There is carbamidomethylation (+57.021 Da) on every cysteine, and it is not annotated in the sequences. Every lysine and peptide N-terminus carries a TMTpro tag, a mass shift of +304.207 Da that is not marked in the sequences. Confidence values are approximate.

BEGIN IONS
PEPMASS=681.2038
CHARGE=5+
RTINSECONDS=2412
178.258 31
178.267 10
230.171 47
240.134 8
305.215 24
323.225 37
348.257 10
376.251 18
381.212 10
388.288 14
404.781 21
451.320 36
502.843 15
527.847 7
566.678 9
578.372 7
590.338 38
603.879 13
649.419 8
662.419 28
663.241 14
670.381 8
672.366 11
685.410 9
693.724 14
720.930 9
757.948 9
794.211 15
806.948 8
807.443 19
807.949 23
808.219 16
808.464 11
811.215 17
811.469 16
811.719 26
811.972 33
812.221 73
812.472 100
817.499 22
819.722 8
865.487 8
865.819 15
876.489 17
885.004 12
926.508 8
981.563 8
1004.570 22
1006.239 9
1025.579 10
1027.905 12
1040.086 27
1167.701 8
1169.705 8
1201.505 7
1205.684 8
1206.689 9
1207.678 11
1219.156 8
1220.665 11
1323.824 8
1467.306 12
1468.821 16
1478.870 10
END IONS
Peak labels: 451.320 -> y1 +K, 527.847 -> y4(2+) +GNK, 578.372 -> y5(2+) +T, 1323.824 -> y7 +PA, 662.419 -> y7(2+), 817.499 -> y11(2+), 865.487 -> y19(3+), 376.251 -> b1 +A, 404.781 -> b2(2+) +K, 502.843 -> b4(2+) +PV, 603.879 -> b5(2+) +W(ox), 685.410 -> b6(2+) +Y, 720.930 -> b7(2+) +A, 885.004 -> b10(2+) +GRD, 590.338 -> b10(3+), 1004.570 -> b13(2+) +PAA, 1040.086 -> b14(2+) +A, 693.724 -> b14(3+), 876.489 -> b10-NH3(2+), 348.257 -> a1, 240.134 -> PAA internal, 305.215 -> whole tag, 865.819 -> y19(3+) M+1
Peptide: AKPVW(ox)YAGRDPAAAPATGNKK
Certainty: fairly high
PTMs: oxidation on W5
Formula: C130[13C]28H253N33[15N]8O40
Calculated monoisotopic mass: 3400.9726 Da
Error: +3.0 ppm
Explained intensity: 35%
Bonds covered: 12 of 20
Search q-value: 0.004
Precursor neutral mass: 3400.983 Da
Order taken from the database: P3-V4, G8-D10, P11-A13, P15-A16, G18-K20

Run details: Organism(s): Mus musculus. Sample details: material: heart. Proteolytic enzyme: trypsin. Instrument and fragmentation method: Orbitrap Fusion Lumos, HCD.